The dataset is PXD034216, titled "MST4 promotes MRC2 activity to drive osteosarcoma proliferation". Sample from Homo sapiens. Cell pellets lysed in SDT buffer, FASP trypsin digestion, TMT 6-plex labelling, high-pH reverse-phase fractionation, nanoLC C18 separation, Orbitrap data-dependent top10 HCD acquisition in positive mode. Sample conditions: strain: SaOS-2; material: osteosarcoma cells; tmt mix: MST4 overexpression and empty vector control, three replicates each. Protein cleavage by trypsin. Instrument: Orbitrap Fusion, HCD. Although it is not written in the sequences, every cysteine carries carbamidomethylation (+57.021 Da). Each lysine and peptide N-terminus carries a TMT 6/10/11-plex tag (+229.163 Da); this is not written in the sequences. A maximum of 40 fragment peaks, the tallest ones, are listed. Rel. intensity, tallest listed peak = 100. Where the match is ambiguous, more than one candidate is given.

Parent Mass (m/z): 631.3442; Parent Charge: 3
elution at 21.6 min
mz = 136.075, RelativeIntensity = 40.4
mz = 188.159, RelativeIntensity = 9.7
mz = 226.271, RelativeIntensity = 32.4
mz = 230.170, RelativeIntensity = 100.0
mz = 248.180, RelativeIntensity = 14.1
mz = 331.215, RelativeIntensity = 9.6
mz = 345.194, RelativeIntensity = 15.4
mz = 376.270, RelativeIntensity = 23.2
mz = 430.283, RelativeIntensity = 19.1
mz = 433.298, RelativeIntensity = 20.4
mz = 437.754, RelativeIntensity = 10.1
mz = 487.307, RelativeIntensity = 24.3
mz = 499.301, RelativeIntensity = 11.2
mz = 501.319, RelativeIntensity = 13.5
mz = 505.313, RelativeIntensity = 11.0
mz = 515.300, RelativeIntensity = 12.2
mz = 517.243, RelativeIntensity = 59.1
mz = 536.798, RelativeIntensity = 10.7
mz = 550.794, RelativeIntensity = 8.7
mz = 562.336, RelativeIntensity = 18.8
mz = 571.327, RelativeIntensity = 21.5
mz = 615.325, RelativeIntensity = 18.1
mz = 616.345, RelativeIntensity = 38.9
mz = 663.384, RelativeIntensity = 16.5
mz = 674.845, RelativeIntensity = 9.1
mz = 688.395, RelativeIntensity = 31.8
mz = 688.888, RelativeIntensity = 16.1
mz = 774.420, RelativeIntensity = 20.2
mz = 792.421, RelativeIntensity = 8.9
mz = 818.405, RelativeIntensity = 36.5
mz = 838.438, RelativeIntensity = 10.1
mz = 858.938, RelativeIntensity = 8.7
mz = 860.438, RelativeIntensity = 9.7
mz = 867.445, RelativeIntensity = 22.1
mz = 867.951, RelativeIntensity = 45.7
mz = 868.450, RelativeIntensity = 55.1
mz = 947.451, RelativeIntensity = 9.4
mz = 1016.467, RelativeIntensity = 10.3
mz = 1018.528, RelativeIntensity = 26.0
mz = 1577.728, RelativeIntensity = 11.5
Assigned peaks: 376.27 -> y1; 433.30 -> y2; 562.34 -> y3; 663.38 -> y4; 792.42 -> y5; 1018.53 -> y7; 688.40 -> y8 2+; 774.42 -> y10 2+; 345.19 -> b1; 517.24 -> b3; 437.75 -> b4 2+; 550.79 -> b6 2+; 615.33 -> b7 2+; 230.17 -> tag ion
Interpretation: DGDKPEETQ[Deamidated]GK (confidence 0.99)
PTMs: deamidation on Q9 | Formula: C72[13C]12H137N16[15N]3O29 | Calculated monoisotopic mass: 1891.0143 Da | Bond coverage: 8 of 10 | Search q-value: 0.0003 | Protein match: Neutral alpha-glucosidase AB (GANAB, Q14697) | Protein positions: 207-217 | Protein's organism: Homo sapiens | Precursor neutral mass: 1891.011 Da | Order not shown by the fragments: G2-D3, P5-E6